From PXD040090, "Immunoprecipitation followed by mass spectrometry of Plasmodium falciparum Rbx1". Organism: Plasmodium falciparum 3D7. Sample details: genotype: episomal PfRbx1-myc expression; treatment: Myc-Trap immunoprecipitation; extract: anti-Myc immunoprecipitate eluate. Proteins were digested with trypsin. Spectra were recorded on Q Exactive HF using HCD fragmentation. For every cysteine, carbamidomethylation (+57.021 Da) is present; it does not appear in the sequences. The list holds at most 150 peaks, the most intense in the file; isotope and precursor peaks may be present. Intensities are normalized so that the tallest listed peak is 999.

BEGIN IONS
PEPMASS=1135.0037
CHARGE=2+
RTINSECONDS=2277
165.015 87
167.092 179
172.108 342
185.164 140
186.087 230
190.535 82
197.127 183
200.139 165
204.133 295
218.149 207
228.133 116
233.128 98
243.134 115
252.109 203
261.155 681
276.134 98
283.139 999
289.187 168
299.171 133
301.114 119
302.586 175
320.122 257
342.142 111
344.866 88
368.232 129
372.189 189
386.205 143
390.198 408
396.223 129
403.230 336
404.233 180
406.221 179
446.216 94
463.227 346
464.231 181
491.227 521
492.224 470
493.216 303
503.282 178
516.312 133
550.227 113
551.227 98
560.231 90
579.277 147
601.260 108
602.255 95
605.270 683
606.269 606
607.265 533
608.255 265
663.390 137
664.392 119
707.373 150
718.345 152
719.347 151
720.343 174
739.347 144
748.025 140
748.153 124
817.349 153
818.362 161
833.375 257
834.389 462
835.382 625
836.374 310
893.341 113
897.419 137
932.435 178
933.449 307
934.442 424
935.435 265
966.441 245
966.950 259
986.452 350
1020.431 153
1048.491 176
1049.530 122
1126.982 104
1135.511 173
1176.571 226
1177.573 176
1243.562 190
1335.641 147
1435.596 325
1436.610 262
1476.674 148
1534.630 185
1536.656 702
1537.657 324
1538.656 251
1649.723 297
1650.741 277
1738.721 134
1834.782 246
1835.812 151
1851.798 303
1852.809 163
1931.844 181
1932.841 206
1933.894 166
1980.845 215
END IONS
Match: unknown
Precursor neutral mass: 2267.993 Da